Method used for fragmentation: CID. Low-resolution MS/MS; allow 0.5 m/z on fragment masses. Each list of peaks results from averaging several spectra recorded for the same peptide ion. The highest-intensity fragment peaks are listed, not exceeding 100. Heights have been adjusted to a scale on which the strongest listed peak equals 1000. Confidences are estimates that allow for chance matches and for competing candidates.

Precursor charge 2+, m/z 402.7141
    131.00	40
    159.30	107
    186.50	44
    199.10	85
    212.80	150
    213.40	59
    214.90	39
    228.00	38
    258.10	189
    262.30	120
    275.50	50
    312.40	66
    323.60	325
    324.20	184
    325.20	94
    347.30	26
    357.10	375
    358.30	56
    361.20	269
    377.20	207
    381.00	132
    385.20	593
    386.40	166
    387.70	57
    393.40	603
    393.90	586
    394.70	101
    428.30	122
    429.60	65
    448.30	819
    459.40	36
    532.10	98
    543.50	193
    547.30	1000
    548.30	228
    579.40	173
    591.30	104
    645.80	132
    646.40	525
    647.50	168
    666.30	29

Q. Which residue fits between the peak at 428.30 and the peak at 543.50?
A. The gap amounts to 115.20; the matching residue is aspartate (D) at residue mass 115.03.

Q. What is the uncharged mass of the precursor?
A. In daltons, 803.414, from (m/z − 1.00728) × 2.

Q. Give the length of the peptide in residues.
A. It has 8 residues.

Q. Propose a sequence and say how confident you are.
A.
* SAVVADSR: 0.99

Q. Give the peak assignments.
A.
131.00  a2
159.30  b2
258.10  b3
262.30  y2
323.60  y6++
357.10  b4
358.30  b4 isotope
377.20  y3
393.40  precursor-H2O++
428.30  b5
448.30  y4
543.50  b6
547.30  y5
548.30  y5 isotope
646.40  y6
647.50  y6 isotope

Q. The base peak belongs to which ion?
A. m/z 547.30 is labelled y5, which refers to the last 5 residues (VADSR), charge 1+.

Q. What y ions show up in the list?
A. y2, y3, y4, y5 and y6.

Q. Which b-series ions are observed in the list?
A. b2, b3, b4, b5 and b6.

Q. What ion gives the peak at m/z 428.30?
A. At m/z 428.30 the ion is b5, which denotes the first 5 residues (SAVVA), charge 1+.